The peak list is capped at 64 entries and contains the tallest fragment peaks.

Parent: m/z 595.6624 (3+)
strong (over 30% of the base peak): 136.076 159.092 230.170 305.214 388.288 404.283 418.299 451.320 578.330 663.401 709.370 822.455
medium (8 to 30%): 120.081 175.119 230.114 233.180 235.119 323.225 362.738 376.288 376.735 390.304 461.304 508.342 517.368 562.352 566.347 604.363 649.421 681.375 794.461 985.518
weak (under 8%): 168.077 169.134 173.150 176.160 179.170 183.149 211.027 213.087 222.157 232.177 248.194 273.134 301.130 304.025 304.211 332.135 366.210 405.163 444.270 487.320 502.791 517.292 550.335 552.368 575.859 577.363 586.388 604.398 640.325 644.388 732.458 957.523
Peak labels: 451.320 -> y1, 566.347 -> y2, 663.401 -> y3, 418.299 -> b1, 578.330 -> b2, 709.370 -> b3, 822.455 -> b4, 985.518 -> b5, 390.304 -> a1, 550.335 -> a2, 681.375 -> a3, 794.461 -> a4, 957.523 -> a5, 405.163 -> internal C(cam)ML, 136.076 -> immonium Y, 305.214 -> tag ion
Possible peptides:
1. (tmtpro)-LC(cam)MLYHPDK(tmtpro) (confident, 99%)
Elemental formula: C68[13C]14H131N15[15N]4O20S2
Calculated mass: 1783.9610 Da
Explained intensity: 48%
Bond coverage: 8 of 8
Source protein: DnaJ homolog subfamily C member 11 (Dnajc11, A6IUF7)
Protein positions: 37-45
Species: Rattus norvegicus
Precursor neutral mass: 1783.965 Da

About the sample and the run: organism=Rattus norvegicus. Experimental condition: strain: Wistar (RjHan:WI), male; material: liver; fraction: 1. Digest: trypsin. For these measurements the instrument was Q Exactive HF and fragmentation was done by HCD.